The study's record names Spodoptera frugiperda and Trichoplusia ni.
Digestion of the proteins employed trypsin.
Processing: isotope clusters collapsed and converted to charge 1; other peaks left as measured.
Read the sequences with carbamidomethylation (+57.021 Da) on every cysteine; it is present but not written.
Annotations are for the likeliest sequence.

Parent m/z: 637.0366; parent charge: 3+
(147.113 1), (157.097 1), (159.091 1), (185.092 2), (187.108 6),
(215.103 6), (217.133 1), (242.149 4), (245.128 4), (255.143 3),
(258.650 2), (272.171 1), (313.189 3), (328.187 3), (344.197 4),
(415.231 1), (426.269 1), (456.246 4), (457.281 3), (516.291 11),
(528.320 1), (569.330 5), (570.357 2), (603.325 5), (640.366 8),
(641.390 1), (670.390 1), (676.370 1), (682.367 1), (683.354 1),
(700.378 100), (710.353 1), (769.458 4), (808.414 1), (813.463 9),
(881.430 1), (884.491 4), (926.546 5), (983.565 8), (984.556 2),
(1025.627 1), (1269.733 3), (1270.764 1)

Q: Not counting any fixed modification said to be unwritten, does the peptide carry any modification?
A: No, none.

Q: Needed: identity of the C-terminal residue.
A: R, arginine.

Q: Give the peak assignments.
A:
272.171 y(2)
516.291 y(4)
258.650 y(4) 2+
603.325 y(5)
700.378 y(6)
813.463 y(7)
926.546 y(8)
1269.733 y(11)
215.103 b(2)
328.187 b(3)
456.246 b(4)
569.330 b(5)
640.366 b(6)
884.491 b(8)
983.565 b(9)
255.143 y(2)-NH3
682.367 y(6)-H2O
683.354 y(6)-NH3
187.108 a(2)
157.097 PS-CO internal
185.092 PS internal
217.133 PF-CO internal
242.149 IQ internal
245.128 PF internal
313.189 QIA internal
344.197 PFV internal
426.269 IQIA internal
457.281 PFVL internal

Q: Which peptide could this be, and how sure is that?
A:
* DVIQIAPFVLLPSPFPR | 0.99

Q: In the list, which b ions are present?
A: b2, b3, b4, b5, b6, b8 and b9.

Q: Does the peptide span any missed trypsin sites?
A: The peptide contains none.